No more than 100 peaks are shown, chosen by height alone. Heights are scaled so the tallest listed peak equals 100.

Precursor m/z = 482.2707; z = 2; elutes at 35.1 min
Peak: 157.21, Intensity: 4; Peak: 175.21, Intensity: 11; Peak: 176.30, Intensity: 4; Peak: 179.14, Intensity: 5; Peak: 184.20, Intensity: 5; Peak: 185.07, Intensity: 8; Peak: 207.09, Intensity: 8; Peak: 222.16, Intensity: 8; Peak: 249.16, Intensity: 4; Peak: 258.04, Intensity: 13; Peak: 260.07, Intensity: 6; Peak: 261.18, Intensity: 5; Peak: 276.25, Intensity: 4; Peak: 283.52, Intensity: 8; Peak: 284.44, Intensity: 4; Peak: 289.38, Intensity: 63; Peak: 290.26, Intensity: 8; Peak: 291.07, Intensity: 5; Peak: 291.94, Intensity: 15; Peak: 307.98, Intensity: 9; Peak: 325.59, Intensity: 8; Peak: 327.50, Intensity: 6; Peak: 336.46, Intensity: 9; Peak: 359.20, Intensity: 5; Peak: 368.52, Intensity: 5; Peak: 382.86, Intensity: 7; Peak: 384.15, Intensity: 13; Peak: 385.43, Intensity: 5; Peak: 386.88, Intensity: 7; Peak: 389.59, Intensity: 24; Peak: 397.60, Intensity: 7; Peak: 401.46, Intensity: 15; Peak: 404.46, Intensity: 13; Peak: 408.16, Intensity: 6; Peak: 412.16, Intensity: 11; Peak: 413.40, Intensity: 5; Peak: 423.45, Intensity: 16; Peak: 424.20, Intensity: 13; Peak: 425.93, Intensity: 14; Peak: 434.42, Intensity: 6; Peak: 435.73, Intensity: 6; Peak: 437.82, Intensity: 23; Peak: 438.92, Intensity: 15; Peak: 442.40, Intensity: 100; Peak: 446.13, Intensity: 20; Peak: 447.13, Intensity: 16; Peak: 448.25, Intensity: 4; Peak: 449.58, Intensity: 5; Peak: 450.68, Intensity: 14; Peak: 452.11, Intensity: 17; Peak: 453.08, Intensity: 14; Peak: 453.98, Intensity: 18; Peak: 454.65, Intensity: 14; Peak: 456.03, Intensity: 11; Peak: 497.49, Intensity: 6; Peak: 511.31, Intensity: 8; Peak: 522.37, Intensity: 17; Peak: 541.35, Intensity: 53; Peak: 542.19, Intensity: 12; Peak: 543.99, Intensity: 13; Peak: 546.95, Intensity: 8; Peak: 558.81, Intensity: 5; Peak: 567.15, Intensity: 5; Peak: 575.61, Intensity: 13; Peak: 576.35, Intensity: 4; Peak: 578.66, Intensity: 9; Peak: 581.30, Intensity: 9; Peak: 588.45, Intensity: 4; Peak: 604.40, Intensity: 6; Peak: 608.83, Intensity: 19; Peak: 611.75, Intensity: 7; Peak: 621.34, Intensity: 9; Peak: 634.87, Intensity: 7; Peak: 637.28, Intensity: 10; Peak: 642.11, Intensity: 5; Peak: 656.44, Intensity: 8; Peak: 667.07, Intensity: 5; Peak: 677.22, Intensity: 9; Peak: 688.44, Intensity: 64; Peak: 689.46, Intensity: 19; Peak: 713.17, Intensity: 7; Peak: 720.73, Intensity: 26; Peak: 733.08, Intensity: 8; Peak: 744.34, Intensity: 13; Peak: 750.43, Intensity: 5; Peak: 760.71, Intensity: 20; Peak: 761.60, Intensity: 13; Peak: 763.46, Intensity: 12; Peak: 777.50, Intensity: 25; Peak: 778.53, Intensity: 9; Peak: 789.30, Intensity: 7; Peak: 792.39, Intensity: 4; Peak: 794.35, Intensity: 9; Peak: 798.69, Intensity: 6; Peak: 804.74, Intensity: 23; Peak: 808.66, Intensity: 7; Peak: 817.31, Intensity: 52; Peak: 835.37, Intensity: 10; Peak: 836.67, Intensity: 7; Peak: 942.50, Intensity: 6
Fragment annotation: 276.25 y2, 423.45 y3, 424.20 b3-H2O, 442.40 b3, 522.37 y4, 541.35 b4, 542.19 b4 13C, 637.28 y5, 688.44 b5, 689.46 b5 13C, 750.43 y6, 817.31 b6
Best hit: (cam)-RLDVFEK, probability 0.65
Measured neutral mass: 962.527 Da

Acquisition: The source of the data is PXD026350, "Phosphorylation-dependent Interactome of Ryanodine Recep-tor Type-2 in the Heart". Source organism: Mus musculus. Sample details: material: heart ventricle lysate. Enzyme: trypsin. Mass spectrometer LTQ Orbitrap Discovery, fragmentation CID. The fragment scans are low resolution (about ±0.5 m/z).